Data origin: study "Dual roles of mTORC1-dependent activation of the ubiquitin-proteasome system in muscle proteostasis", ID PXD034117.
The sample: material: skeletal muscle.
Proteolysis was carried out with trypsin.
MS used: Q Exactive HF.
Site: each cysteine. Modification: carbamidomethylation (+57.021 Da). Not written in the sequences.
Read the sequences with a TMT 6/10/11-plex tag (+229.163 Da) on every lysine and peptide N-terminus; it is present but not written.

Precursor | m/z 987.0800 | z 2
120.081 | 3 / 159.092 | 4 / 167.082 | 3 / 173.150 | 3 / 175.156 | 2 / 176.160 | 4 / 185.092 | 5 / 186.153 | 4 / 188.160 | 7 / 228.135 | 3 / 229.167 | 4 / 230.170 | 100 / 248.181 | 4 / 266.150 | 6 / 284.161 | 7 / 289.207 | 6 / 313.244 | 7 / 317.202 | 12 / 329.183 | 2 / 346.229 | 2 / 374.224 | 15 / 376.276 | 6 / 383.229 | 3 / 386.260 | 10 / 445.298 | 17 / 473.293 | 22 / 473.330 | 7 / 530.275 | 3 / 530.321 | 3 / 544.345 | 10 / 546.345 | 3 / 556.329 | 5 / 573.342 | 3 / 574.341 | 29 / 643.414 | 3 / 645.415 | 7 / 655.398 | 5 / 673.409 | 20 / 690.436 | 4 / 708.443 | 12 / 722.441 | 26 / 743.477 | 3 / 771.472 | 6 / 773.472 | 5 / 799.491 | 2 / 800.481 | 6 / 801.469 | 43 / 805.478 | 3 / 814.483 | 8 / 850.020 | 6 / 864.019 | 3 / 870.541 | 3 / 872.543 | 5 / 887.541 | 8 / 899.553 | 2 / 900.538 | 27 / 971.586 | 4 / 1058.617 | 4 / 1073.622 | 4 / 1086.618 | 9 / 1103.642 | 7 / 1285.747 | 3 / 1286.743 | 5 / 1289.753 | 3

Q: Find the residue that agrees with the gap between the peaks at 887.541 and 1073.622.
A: Gap of 186.081 observed, consistent with residue mass 186.079 for tryptophan (W).

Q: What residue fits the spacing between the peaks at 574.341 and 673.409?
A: That is a gap of 99.068, so it matches valine (V) (residue mass 99.068).

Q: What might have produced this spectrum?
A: SGVTVQVWKPSVVE
Probability: 99%

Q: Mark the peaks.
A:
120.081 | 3 [?] / 159.092 | 4 [imm. W] / 167.082 | 3 [internal-PS-H2O] / 173.150 | 3 [?] / 175.156 | 2 [?] / 176.160 | 4 [?] / 185.092 | 5 [internal-PS] / 186.153 | 4 [?] / 188.160 | 7 [?] / 228.135 | 3 [internal-VQ] / 229.167 | 4 [?] / 230.170 | 100 [intact tag] / 248.181 | 4 [?] / 266.150 | 6 [internal-PSV-H2O] / 284.161 | 7 [internal-PSV] / 289.207 | 6 [a1] / 313.244 | 7 [?] / 317.202 | 12 [b1] / 329.183 | 2 [internal-TVQ] / 346.229 | 2 [a2] / 374.224 | 15 [b2] / 376.276 | 6 [?] / 383.229 | 3 [internal-PSVV] / 386.260 | 10 [?] / 445.298 | 17 [a3] / 473.293 | 22 [b3] / 473.330 | 7 [?] / 530.275 | 3 [?] / 530.321 | 3 [?] / 544.345 | 10 [internal-WK] / 546.345 | 3 [a4] / 556.329 | 5 [b4-H2O] / 573.342 | 3 [?] / 574.341 | 29 [b4] / 643.414 | 3 [internal-VWK] / 645.415 | 7 [a5] / 655.398 | 5 [b5-H2O] / 673.409 | 20 [b5] / 690.436 | 4 [?] / 708.443 | 12 [?] / 722.441 | 26 [b9++] / 743.477 | 3 [?] / 771.472 | 6 [internal-QVWK] / 773.472 | 5 [a6] / 799.491 | 2 [?] / 800.481 | 6 [?] / 801.469 | 43 [b6] / 805.478 | 3 [b11-H2O++] / 814.483 | 8 [b11++] / 850.020 | 6 [?] / 864.019 | 3 [b12++] / 870.541 | 3 [?] / 872.543 | 5 [a7] / 887.541 | 8 [y6] / 899.553 | 2 [?] / 900.538 | 27 [b7] / 971.586 | 4 [?] / 1058.617 | 4 [a8] / 1073.622 | 4 [y7] / 1086.618 | 9 [b8] / 1103.642 | 7 [?] / 1285.747 | 3 [?] / 1286.743 | 5 [?] / 1289.753 | 3 [?]